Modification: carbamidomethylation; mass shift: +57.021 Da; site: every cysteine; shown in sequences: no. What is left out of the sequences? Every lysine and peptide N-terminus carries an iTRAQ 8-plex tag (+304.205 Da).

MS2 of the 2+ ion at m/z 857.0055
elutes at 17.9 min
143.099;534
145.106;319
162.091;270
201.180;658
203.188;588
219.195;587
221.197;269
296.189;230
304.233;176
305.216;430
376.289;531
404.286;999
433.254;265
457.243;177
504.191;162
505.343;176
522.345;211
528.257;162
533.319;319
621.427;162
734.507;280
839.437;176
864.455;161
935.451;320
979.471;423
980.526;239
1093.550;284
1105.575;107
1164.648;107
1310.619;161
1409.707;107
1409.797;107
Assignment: VETTEDLVAK, probability 0.99
Modifications: only the fixed ones; Precursor error: +8.6 ppm; Matched intensity: 32%; Cleavages seen: 6 of 9; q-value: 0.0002; Protein match: Electron transfer flavoprotein subunit beta (Etfb, Q68FU3); Taxon: Rattus norvegicus; Neutral mass: 1711.996 Da; Residues the ladder does not order: T3-E5, A9-K10
Labelled peaks:
  404.286 b1
  376.289 a1
  979.471 b6
  533.319 b2
  734.507 y4
  522.345 y2
  621.427 y3
  864.455 b5

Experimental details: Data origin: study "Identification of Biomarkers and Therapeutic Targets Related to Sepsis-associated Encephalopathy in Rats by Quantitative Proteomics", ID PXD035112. Sample from Rattus norvegicus. Whole brains (3 pooled per tube) lysed in SDS buffer, reduced, alkylated, trypsin digested, iTRAQ 8-plex labelled, high-pH reversed-phase fractionated into 12 fractions, nano-LC C18 with data-dependent acquisition on a TripleTOF 5600. Sample conditions: strain: Sprague-Dawley; material: whole brain tissue; time: 24 h after surgery; mixed groups: cecal ligation and puncture sepsis and sham surgery. Peptides were generated by digestion with trypsin. Mass spectrometer: TripleTOF 5600.